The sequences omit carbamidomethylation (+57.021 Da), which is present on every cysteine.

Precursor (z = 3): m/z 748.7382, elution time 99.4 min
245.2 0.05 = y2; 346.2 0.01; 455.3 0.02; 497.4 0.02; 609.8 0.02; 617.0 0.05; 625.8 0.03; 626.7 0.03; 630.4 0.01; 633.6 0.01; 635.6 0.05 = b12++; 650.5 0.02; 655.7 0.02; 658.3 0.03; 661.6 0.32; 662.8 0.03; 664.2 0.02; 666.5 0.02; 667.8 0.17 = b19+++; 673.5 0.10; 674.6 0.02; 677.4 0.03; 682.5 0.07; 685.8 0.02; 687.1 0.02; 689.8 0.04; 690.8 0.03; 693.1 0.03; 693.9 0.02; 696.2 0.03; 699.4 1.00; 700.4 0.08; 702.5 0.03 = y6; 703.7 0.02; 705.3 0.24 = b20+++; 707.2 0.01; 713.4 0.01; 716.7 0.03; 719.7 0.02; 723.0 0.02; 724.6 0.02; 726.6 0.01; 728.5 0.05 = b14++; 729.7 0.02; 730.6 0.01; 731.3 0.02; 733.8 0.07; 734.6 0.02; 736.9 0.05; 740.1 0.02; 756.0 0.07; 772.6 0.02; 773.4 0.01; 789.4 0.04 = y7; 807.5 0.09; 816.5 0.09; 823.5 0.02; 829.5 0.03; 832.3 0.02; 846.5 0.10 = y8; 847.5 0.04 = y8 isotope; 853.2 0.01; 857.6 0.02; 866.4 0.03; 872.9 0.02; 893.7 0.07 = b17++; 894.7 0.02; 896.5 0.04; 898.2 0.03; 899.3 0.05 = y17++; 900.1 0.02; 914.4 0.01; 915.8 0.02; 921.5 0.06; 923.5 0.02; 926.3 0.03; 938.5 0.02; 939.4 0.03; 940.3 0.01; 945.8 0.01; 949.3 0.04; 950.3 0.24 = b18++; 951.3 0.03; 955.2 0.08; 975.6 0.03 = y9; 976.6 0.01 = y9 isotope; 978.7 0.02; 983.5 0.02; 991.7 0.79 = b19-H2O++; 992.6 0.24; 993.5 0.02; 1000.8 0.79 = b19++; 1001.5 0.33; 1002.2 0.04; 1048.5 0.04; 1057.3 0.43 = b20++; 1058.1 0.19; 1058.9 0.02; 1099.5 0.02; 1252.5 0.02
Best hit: ADTCPEVKVVGLEGSDKLTIL, fairly high, 90%
Modifications: only the fixed ones | Chemical formula: C97H166N24O34S | Mass error: +9.3 ppm | Backbone bonds with an ion: 9 of 20 | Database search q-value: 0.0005 | Protein: Ficolin-1 (FCN1, O00602) | Position in protein: 30-50 | Peptide ends: one end was not made by the enzyme | Residues whose order the peaks leave open: A1-C4, P5-L12, D16-K17

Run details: The biological material was derived from Homo sapiens. Experimental condition: method: Orbitrap Fusion Lumos, chymotrypsin digest, CID. Digest: chymotrypsin. Fragmentation used: CID. Expect fragment mass errors of up to 0.5 m/z.